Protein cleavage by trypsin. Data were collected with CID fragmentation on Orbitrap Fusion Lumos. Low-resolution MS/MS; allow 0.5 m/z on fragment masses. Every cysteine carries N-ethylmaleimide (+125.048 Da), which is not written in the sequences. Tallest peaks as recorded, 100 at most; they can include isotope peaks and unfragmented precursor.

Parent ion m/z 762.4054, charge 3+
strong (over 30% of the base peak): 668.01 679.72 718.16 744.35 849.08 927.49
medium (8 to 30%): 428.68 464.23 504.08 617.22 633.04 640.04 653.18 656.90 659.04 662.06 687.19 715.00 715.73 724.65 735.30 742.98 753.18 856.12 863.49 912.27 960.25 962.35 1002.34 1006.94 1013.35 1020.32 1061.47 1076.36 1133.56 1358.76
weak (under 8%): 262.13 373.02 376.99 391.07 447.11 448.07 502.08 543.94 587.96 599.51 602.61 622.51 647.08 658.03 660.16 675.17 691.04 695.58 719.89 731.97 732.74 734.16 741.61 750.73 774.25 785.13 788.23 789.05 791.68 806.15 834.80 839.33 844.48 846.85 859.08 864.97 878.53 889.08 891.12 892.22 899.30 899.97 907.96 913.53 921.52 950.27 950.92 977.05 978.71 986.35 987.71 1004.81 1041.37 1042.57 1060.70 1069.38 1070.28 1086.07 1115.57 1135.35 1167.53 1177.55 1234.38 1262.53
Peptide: REVSDGVIAPGYEPEALELLK - near certain
PTMs: none
Formula: C102H165N25O34
Calculated mass: 2284.1951 Da
Mass error: -0.3 ppm
Backbone bonds with an ion: 10 of 20
Measured neutral mass: 2284.194 Da
Identified fragments: {"679.72": "y12²⁺", "927.49": "b9", "504.08": "b10-NH3²⁺ or b10-H2O²⁺", "742.98": "b7", "856.12": "b8", "687.19": "b13²⁺", "912.27": "y8", "715.73": "y13²⁺", "464.23": "b9²⁺", "1061.47": "b20-NH3²⁺ or b20-H2O²⁺", "1013.35": "b19²⁺", "428.68": "b8²⁺", "602.61": "y10²⁺", "892.22": "b17²⁺", "1041.37": "y9", "1042.57": "y9 M+1", "373.02": "y3", "950.92": "y18²⁺", "502.08": "y4"}